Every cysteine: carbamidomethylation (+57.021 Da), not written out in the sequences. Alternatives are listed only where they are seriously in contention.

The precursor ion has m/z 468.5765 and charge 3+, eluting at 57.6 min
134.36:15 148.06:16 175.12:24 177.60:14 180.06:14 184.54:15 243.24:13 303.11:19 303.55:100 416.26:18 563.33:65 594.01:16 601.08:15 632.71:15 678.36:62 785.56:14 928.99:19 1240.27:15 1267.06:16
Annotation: y1 (175.12), y3 (416.26), y4 (563.33), y5 (678.36), b3 (303.11)
Top candidate: CAAPLGGVDFQLR - very likely
Elemental formula: C61H98N18O18S; Calculated monoisotopic mass: 1402.7027 Da; Precursor mass error: +3.5 ppm; Explained intensity: 39%; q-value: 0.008; Protein match: Alpha-1-B glycoprotein (A1BG, F6VJR6); Protein positions: 235-247; Protein's organism: Equus caballus; Precursor neutral mass: 1402.708 Da

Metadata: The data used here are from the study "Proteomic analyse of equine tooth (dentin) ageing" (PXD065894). The material is from Equus caballus. Experimental condition: material: dentin. Proteins were proteolysed with trypsin. MS used: Q Exactive HF.